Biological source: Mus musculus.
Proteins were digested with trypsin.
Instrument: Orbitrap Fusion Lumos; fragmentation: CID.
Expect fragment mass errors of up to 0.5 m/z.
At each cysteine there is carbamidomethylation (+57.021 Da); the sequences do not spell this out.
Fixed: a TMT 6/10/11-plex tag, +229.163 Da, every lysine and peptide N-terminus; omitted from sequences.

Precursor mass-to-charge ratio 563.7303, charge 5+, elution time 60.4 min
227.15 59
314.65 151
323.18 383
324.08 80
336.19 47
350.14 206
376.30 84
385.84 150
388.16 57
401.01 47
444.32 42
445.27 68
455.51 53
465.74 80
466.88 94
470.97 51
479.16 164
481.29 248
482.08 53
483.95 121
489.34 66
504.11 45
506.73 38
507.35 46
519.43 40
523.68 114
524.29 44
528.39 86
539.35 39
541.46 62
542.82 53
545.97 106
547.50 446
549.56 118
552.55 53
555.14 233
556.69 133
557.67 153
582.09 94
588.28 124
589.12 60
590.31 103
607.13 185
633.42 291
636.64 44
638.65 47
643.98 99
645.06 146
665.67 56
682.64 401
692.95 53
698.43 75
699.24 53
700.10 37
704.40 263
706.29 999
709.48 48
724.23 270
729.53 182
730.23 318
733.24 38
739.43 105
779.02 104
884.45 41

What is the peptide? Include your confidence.
GGHFAAFEEPKLLAQDIRK (99%)

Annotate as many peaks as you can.
314.65 = b4++; 323.18 = y3++; 350.14 = b5++; 376.30 = y1+; 385.84 = b6++; 481.29 = b3+; 523.68 = b8++; 547.50 = y10+++; 588.28 = b9++; 682.64 = y13+++; 706.29 = y14+++; 730.23 = y15+++; 779.02 = y16+++

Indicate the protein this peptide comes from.
Epoxide hydrolase 1 (Ephx1, Q9D379), residues 429 to 447.

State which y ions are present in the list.
y1, y3, y10, y13, y14, y15 and y16.

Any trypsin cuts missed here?
The missed-cleavage count is 2, with no cut after K11 and R18.

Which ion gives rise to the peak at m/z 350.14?
That peak, m/z 350.14, is b5++: the first 5 residues (GGHFA), charge 2+.